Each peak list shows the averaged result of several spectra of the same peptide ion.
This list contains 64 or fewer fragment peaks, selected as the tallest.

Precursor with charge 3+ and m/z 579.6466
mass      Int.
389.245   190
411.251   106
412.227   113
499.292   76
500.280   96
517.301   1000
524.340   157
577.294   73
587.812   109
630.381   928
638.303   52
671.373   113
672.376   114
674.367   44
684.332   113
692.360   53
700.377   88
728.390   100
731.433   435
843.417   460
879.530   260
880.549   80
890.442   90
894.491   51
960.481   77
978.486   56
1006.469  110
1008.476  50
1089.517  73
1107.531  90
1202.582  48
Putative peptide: LPISIM(ox)GDYTIQTIR
Probability correct: 0.99
Alternative assignments: none
Mods: oxidation on M6
Matched intensity: 76%
Source protein: NAD(P)H-quinone oxidoreductase subunit I, chloroplastic (ndhI, P46722)
Organism: Zea mays
Residues whose order the peaks leave open: L1-S4, T13-R15
Peak identities: 517.301 -> y4, 630.381 -> y5, 843.417 -> b8, 731.433 -> y6, 389.245 -> y3, 524.340 -> b5, 671.373 -> b6, 1006.469 -> b9, 411.251 -> b4, 728.390 -> b7, 500.280 -> y4-NH3, 1107.531 -> b10, 499.292 -> y4-H2O, 1089.517 -> b10-H2O, 978.486 -> a9, 894.491 -> y7, 1202.582 -> b11-H2O

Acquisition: In terms of species, the sample is from Zea mays. For these spectra the fragmentation method was CID.